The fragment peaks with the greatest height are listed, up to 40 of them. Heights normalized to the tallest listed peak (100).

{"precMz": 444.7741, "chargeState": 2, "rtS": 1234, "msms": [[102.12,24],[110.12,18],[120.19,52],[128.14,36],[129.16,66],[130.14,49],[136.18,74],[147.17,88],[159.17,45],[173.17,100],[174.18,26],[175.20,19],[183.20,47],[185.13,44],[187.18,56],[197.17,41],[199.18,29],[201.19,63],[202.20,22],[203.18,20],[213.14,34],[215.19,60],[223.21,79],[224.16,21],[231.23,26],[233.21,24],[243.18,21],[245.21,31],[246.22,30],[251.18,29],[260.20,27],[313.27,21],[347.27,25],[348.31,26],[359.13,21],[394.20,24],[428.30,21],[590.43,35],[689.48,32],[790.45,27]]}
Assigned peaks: y1-H2O+ = 129.16 | y1+ = 147.17 | a2+ = 173.17 | b2-H2O+ = 183.20 | b2+ = 201.19 | y2-NH3+ = 243.18 | y2+ = 260.20 | y3+ = 347.27
Suggested sequence: VTVLESIK - high, 95%
Precursor error: +1.0 ppm | Explained intensity: 29% | From protein: ATPase family AAA domain-containing protein 3A homolog (551329, A0A7M7GJ41) | Species: Apis mellifera

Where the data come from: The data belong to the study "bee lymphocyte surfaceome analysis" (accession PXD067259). Sample source (organism): Apis mellifera. Experimental condition: material: hemocytes; extract: cell-surface tryptic shaving peptides. The proteins were cleaved with trypsin. Fragmentation was carried out by HCD, with Orbitrap Exploris 240 as the instrument. Fragment tolerance: 0.5 m/z.